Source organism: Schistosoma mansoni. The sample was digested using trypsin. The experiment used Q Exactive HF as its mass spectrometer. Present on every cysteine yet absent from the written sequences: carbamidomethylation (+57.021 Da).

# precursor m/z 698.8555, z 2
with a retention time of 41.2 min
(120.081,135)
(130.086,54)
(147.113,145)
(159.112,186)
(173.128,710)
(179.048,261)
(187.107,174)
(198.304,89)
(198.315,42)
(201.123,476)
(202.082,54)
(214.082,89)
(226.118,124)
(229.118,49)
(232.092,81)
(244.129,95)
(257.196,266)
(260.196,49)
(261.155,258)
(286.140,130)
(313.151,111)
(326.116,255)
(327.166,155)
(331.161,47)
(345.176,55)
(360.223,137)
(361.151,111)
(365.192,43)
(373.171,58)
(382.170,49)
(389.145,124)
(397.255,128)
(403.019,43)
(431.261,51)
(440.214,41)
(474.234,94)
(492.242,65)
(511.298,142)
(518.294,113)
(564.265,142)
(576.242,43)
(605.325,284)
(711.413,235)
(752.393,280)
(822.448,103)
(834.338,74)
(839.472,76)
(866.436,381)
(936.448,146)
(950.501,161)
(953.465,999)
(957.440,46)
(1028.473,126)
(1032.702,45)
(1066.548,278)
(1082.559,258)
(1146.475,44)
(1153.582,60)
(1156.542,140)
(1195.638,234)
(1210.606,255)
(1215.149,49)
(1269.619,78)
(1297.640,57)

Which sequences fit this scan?
VSGSLSNFSSAVNK
Conf.: 99%
Competing matches: none

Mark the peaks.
{"y1": 147.113, "y2": 261.155, "y3": 360.223, "y4": 431.261, "y5": 518.294, "y6": 605.325, "y7": 752.393, "y8": 866.436, "y9": 953.465, "y10": 1066.548, "y11": 1153.582, "y12": 1210.606, "y13": 1297.640, "b2": 187.107, "b3": 244.129, "b4": 331.161, "y1-17": 130.086, "y9-17": 936.448, "b3-18": 226.118, "b4-18": 313.151, "a2": 159.112, "int SN": 202.082, "int SGS-18": 214.082, "int SGS": 232.092, "int SGSL": 345.176, "immonium F": 120.081}
Probably co-isolated: SILDQQSINHLK (2+), giving b2 201.123, y2 260.196, y3 397.255, y4 511.298, y6 711.413, y7 839.472, y9 1082.559, y10 1195.638